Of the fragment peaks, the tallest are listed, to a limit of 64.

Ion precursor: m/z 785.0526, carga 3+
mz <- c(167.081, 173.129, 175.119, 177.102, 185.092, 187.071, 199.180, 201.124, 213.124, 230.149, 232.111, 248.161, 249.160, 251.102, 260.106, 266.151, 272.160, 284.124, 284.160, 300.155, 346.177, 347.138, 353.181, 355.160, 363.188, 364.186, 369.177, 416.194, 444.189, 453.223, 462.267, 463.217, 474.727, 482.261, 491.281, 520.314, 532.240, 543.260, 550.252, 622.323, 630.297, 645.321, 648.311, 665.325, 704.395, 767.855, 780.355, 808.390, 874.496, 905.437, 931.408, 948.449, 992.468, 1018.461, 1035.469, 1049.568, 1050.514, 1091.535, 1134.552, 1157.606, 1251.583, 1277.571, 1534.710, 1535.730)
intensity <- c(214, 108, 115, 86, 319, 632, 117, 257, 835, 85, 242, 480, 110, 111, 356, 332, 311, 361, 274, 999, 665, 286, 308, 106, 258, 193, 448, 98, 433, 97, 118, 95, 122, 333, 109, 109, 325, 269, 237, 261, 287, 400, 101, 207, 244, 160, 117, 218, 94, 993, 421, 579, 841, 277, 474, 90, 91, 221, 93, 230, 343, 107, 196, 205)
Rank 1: no peptide assigned
Precursor neutral mass: 2352.136 Da

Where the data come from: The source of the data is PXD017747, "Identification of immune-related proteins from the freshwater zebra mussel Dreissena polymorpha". Material from Dreissena polymorpha was analysed. The peptides come from proteins digested with trypsin. Which instrument? Q Exactive HF.